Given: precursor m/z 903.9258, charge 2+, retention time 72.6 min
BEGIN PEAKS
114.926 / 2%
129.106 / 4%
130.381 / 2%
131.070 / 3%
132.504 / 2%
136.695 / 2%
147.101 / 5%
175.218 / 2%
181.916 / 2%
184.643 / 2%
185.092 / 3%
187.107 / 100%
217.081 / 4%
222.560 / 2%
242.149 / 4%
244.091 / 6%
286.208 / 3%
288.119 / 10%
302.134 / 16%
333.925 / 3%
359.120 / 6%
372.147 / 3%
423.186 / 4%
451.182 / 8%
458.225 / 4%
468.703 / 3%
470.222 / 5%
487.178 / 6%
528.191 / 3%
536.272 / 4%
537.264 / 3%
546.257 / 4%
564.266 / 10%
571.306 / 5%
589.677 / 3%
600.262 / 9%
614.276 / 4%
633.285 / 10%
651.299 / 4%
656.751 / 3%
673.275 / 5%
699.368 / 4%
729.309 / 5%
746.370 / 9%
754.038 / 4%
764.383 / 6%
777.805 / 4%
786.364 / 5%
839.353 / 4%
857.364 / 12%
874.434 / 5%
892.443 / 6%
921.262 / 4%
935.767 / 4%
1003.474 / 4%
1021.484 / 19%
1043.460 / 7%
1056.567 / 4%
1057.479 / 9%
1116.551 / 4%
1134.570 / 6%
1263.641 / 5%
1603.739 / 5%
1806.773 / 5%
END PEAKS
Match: TDAYLSLQELQDQDPA
Match probability: 0.99
Mods: none
Elemental formula: C77H119N19O31
Mass error: +2.8 ppm
Explained intensity: 66%
From protein: Interleukin-2 receptor subunit beta (IL2RB, A0A3Q1MTM3)
Protein's organism: Bos taurus
Precursor neutral mass: 1805.837 Da
Annotation:
187.11,y2
302.13,y3
673.28,y6
786.36,y7
1043.46,y9
217.08,b2
288.12,b3
451.18,b4
564.27,b5
651.30,b6
764.38,b7
892.44,b8
1021.48,b9
1134.57,b10
528.19,y5-17
546.26,b5-18
633.29,b6-18
746.37,b7-18
874.43,b8-18
1003.47,b9-18
1116.55,b10-18
423.19,a4
536.27,a5
242.15,int(LQ)
244.09,int(QD)
359.12,int(DQD)
458.23,int(SLQE)
487.18,int(QDQD)

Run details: Taxon: Bos taurus. Immunopeptidomics of Theileria parva-infected bovine lymphocyte cell lines with defined BoLA genotypes, to identify parasite peptides presented by BoLA-I and BoLA-DR as candidate T-cell antigens. These runs hold BoLA-DR (ILA-21) eluted peptides from individual cell lines, split into pooled odd and even HPLC fractions. Proteolytic digestion was not part of the sample preparation.